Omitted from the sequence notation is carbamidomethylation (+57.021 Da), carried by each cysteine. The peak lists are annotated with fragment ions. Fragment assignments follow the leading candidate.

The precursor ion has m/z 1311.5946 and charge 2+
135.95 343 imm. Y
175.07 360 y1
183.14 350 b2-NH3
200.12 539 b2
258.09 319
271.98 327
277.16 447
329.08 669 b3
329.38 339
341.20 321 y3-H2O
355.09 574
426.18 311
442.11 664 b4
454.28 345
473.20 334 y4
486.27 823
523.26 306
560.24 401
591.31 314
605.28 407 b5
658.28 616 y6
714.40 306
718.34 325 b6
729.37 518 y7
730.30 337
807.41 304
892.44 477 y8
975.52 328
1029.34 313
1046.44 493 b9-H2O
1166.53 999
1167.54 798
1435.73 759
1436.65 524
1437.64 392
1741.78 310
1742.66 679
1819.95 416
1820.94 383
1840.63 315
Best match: AQEIYIVCSGEMM(ox)AMYAANNIAR
P(correct): 40%
Other contenders: AQEIYIVCSGEM(ox)MAMYAANNIAR (confidence 25%); AQEIYIVCSGEMMAM(ox)YAANNIAR (confidence 25%)
From protein: Nitrogenase iron protein (nifH, O34106)
Protein positions: 143-165
Measured neutral mass: 2621.175 Da

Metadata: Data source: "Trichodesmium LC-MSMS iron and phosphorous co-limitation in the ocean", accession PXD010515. The material is from Trichodesmium erythraeum IMS101. Conditions of this sample: strain: IMS101. Proteins were digested with trypsin. Instrument for these spectra: Orbitrap Fusion. MS2 resolution: low (0.5 m/z tolerance).